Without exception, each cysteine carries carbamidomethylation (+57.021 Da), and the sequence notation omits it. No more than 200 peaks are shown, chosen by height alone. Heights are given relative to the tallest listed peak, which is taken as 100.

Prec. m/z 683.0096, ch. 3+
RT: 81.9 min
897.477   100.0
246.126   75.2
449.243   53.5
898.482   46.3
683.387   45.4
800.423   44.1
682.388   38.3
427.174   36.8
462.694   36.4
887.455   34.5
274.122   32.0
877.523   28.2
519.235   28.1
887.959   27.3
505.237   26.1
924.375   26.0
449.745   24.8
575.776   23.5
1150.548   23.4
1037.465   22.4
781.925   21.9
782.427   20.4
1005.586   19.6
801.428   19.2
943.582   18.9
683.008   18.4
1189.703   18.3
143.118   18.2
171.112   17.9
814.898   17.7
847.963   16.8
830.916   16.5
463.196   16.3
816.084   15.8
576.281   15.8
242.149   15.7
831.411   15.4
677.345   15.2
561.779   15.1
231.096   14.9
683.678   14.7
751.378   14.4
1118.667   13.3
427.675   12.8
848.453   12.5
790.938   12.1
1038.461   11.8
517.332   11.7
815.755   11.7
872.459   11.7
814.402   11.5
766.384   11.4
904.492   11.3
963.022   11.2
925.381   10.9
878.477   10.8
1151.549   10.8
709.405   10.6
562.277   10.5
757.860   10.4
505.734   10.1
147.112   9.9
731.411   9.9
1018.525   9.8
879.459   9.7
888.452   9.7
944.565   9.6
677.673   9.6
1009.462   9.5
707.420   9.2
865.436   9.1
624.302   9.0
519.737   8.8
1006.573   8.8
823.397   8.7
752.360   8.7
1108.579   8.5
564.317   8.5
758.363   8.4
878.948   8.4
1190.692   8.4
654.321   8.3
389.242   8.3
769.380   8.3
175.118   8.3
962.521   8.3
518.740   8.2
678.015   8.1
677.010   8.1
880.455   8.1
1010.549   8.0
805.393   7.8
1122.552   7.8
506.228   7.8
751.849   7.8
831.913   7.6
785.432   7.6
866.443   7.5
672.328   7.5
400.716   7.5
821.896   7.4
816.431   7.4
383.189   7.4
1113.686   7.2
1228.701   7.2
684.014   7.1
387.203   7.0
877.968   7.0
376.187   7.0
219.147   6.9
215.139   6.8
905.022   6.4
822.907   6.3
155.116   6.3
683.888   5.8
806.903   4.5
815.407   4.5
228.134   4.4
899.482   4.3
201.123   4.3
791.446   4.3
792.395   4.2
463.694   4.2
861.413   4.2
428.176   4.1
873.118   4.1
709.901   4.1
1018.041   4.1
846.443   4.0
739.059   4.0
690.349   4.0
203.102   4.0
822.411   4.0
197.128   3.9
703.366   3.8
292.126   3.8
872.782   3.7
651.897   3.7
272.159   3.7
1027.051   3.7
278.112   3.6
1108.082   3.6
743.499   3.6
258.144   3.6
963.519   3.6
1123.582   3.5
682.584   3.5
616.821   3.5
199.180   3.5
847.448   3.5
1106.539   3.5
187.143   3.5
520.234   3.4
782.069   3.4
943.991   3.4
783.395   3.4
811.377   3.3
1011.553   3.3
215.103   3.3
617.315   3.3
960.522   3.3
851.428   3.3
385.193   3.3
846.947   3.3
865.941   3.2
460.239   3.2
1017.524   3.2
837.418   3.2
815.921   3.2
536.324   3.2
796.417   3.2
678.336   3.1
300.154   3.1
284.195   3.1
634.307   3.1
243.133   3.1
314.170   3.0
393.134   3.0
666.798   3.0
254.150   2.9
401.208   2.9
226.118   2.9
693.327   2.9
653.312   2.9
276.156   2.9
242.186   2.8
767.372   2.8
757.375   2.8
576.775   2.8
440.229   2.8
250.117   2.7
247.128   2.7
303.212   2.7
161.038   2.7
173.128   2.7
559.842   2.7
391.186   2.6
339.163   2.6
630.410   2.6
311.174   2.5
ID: CLIEALDAILPPSRPTDK with a calcium ion in place of two protons (+37.947 Da); the site is not settled
Confidence: good, 90%
Ions assigned: 147.112: y1, 246.126: a2, 247.128: a2 isotope, 274.122: b2, 314.170: int. IEA, 387.203: b3, 400.716: y7(2+), 449.243: y8(2+), 449.745: y8(2+) isotope, 460.239: y4, 654.321: int. PSRPTD, 677.010: precursor-H2O(3+), 677.345: precursor-H2O(3+) isotope, 683.008: precursor(3+), 703.366: y6, 757.375: y14-H2O(2+), 766.384: y14(2+), 783.395: y7-NH3, 800.423: y7, 801.428: y7 isotope, 821.896: y15-H2O(2+), 822.411: y15-NH3(2+), 822.907: y15-NH3(2+) isotope, 830.916: y15(2+), 831.411: y15(2+) isotope, 831.913: y15(2+) 2nd isotope, 878.948: y16-NH3(2+), 887.455: y16(2+), 887.959: y16(2+) isotope, 897.477: y8, 898.482: y8 isotope, 899.482: y8 2nd isotope, 924.375: b8, 925.381: b8 isotope, 943.991: y17(2+), 1009.462: a9, 1010.549: y9, 1011.553: y9 isotope, 1037.465: b9, 1038.461: b9 isotope, 1122.552: a10, 1150.548: b10, 1151.549: b10 isotope

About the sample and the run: Material from Nasonia vitripennis was analysed. Protein digestion was performed with trypsin. Measurements were performed with Q Exactive HF as the instrument.